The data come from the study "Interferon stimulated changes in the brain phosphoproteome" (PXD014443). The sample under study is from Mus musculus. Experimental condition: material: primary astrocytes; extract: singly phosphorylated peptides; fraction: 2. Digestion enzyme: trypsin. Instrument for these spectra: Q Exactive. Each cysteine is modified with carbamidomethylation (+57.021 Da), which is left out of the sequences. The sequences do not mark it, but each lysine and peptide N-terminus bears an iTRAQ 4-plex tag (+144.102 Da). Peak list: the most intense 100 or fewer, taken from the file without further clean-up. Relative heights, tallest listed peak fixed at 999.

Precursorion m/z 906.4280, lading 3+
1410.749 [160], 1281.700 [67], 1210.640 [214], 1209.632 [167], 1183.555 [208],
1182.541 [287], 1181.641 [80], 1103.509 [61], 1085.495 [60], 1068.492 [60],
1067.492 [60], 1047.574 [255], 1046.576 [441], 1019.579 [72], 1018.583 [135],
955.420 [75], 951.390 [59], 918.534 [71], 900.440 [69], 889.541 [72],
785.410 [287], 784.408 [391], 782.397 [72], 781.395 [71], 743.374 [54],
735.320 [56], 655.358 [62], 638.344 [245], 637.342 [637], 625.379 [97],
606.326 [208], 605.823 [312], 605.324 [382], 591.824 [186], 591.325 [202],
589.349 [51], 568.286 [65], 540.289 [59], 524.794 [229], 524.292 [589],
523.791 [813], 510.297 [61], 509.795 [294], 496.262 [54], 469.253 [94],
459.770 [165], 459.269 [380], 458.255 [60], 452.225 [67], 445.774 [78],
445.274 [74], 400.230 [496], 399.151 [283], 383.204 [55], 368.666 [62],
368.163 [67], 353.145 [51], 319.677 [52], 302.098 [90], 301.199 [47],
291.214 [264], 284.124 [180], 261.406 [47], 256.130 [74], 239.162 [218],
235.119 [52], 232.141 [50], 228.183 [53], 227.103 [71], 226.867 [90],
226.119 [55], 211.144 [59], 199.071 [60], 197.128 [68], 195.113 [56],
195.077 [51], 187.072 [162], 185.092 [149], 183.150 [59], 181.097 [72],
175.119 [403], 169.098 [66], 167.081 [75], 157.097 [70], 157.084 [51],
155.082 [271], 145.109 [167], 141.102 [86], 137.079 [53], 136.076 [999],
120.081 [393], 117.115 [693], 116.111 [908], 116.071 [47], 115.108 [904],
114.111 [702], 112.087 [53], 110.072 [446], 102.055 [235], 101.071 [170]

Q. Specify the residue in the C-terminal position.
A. Arginine, symbol R.

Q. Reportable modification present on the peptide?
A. Yes, modified as follows: phosphorylation on S18.

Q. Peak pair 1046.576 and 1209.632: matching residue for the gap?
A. Measured gap 163.056 versus residue mass 163.063: a match to tyrosine (Y).

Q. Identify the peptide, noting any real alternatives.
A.
- LIRDFQEYVEPGEDFPAS(ph)PQR [near certain]

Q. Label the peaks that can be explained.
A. 101.071 = immonium Q | 102.055 = immonium E | 112.087 = immonium R-NH3 | 114.111 = reporter | 115.108 = reporter | 116.111 = reporter | 117.115 = reporter | 120.081 = immonium F | 136.076 = immonium Y | 137.079 = immonium Y+i | 141.102 = int(PA-CO) | 145.109 = intact tag | 155.082 = int(PG) | 169.098 = int(PA) | 175.119 = y1 | 187.072 = int(GE) | 226.119 = int(PQ) | 227.103 = int(EP) | 284.124 = int(EPG) | 302.098 = int(GED) | 368.163 = y6²⁺ | 368.666 = y6²⁺+i | 383.204 = y3-NH3 | 399.151 = int(PGED) | 400.230 = y3 | 459.269 = b6²⁺ | 459.770 = b6²⁺+i | 469.253 = y4-H3PO4 | 523.791 = b7²⁺ | 524.292 = b7²⁺+i | 524.794 = b7²⁺+2i | 540.289 = y5-H3PO4 | 605.324 = b8²⁺ | 605.823 = b8²⁺+i | 606.326 = b8²⁺+2i | 625.379 = b4-NH3 | 637.342 = y6-H3PO4 | 638.344 = y6-H3PO4+i | 735.320 = y6 | 784.408 = y7-H3PO4 | 785.410 = y7-H3PO4+i | 1018.583 = a7 | 1019.579 = a7+i | 1046.576 = b7 | 1047.574 = b7+i | 1085.495 = y10-H3PO4 | 1181.641 = a8 | 1209.632 = b8 | 1210.640 = b8+i